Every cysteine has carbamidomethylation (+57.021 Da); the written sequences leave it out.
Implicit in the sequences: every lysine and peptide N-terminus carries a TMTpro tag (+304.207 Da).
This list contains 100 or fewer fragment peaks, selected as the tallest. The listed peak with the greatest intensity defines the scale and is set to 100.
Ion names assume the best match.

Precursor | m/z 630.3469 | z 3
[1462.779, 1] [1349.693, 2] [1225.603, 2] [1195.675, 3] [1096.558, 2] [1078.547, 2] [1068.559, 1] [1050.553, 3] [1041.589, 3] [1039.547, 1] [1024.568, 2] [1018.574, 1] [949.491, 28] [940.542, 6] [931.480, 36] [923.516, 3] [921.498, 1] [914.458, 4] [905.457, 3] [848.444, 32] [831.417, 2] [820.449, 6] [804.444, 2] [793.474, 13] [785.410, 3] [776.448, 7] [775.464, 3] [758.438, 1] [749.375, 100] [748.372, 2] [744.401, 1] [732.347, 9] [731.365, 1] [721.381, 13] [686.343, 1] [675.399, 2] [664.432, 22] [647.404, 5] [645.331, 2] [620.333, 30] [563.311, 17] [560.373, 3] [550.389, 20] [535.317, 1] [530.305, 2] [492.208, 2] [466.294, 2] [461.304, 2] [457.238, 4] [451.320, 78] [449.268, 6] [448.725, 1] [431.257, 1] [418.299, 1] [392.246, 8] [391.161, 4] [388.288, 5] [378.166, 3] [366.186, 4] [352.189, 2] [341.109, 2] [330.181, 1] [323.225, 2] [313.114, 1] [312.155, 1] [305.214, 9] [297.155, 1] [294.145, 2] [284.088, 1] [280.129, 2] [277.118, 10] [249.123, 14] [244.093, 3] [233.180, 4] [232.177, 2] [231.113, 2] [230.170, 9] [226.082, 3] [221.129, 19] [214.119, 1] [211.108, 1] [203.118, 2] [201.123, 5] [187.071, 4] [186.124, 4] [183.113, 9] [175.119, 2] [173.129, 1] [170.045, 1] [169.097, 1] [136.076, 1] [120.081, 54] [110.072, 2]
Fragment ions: 451.32: y1 +K, 550.39: y2 +V, 664.43: y3 +N, 793.47: y4 +E, 940.54: y5 +F, 1041.59: y6 +T, 392.25: b1 +S, 449.27: b2 +G, 563.31: b3 +N, 620.33: b4 +G, 749.38: b5 +E, 848.44: b6 +V, 949.49: b7 +T, 1096.56: b8 +F, 1225.60: b9 +E, 647.40: y3-NH3, 775.46: y4-H2O, 776.45: y4-NH3, 923.52: y5-NH3, 1024.57: y6-NH3, 431.26: b2-H2O, 731.37: b5-H2O, 732.35: b5-NH3, 831.42: b6-NH3, 931.48: b7-H2O, 1078.55: b8-H2O, 535.32: a3, 721.38: a5, 820.45: a6, 921.50: a7, 1068.56: a8, 173.13: int. VT-CO, 183.11: int. VT-H2O, 186.12: int. NV-CO, 187.07: int. GE, 201.12: int. VT, 214.12: int. NV, 221.13: int. TF-CO, 226.08: int. EN-H2O, 231.11: int. TF-H2O, 244.09: int. EN, 249.12: int. TF, 277.12: int. FE, 378.17: int. TFE, 391.16: int. FEN, 492.21: int. TFEN, 120.08: immonium F, 305.21: tag ion
Proposed peptide: SGNGEVTFENVK [firm]
Mods: only the fixed ones
Chemical formula: C70[13C]14H135N17[15N]4O27
Theoretical neutral mass: 1888.0187 Da
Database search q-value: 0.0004
Protein match: Calcium-binding mitochondrial carrier protein Aralar1 (SLC25A12, A0A9F2QY69)
Organism: Python bivittatus
Neutral mass: 1888.019 Da
Order not fixed by the main ion series: none

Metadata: Species sampled: Python bivittatus. Recorded for this sample: material: heart ventricle tissue; mixed: pooled feeding timepoints (TMT multiplex). Proteins were subjected to digestion with trypsin. Source instrument: Q Exactive HF-X. The software merged each recognised isotope cluster into one peak at charge 1.